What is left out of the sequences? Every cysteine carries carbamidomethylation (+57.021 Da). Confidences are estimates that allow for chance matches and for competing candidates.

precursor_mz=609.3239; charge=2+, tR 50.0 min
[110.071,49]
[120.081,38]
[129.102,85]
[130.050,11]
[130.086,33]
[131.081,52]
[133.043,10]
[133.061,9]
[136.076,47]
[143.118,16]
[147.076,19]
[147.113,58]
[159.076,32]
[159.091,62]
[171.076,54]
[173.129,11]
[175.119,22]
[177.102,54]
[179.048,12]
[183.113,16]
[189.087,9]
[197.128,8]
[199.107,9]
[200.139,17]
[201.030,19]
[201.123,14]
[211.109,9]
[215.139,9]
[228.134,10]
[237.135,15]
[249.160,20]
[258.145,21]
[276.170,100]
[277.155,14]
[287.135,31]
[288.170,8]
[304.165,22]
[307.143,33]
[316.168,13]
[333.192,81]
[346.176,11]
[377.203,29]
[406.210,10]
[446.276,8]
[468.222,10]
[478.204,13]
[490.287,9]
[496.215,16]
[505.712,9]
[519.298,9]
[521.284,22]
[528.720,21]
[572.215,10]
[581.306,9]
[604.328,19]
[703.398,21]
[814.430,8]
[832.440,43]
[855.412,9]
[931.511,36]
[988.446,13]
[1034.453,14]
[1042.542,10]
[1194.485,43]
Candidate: SAQVEVNITEK 99%
Elemental formula: C51H88N14O20
Precursor mass error: +2.7 ppm
Order not shown by the fragments: S1-A2, T9-E10
Explained peaks: y1-18 (129.102); y1-17 (130.086); a2 (131.081); y1 (147.113); b2 (159.076); y2-18 (258.145); b3 (287.135); y3 (377.203); y4 (490.287); y9-18^2 (521.284); y5 (604.328); y6 (703.398); y7-18 (814.430); y7 (832.440); y8 (931.511); y9-17 (1042.542)

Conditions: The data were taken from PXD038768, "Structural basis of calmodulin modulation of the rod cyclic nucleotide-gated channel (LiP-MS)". This one is from Bos taurus. Digest: trypsin. Setup: Orbitrap Exploris 480, HCD.